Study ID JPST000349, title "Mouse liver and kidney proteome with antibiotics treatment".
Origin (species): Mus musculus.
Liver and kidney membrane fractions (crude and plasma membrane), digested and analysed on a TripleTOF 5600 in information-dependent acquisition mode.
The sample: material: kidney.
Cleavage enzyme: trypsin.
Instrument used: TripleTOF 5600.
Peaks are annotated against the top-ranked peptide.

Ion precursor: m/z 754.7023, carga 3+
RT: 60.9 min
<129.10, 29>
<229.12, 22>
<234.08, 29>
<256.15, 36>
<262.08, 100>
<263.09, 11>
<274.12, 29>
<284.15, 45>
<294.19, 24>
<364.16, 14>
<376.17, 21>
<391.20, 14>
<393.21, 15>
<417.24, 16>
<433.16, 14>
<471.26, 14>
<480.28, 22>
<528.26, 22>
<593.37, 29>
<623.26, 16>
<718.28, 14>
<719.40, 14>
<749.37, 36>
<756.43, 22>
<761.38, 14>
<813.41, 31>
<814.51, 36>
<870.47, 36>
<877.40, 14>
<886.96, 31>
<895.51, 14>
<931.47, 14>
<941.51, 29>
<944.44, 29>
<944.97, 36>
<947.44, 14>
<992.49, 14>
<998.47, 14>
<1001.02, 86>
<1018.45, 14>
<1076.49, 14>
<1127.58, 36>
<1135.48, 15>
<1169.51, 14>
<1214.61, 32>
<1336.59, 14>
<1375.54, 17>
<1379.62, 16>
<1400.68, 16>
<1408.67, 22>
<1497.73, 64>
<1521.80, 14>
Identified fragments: [(480.28, "y4"), (593.37, "y5"), (756.43, "y6"), (870.47, "y7"), (941.51, "y8"), (471.26, "y8^2"), (1127.58, "y10"), (1214.61, "y11"), (1400.68, "y12"), (1497.73, "y13"), (749.37, "y13^2"), (813.41, "y14^2"), (886.96, "y15^2"), (1001.02, "y17^2"), (262.08, "b2"), (129.10, "y1-18"), (992.49, "y17-17^2"), (274.12, "int. C[+57.0215]I")]
Leading candidate: TC[+57.0215]IDFKPWSGEANYISVFK [firm]
Mods: carbamidomethylation on C2
Formula: C105H152N24O30S
Monoisotopic mass: 2261.0827 Da
Explained intensity: 50%
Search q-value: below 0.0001
Protein match: Meprin A subunit beta (Mep1b, Q61847)
Precursor neutral mass: 2261.085 Da
Residues the ladder does not order: T1-C2, I3-D4, G10-E11, S16-K19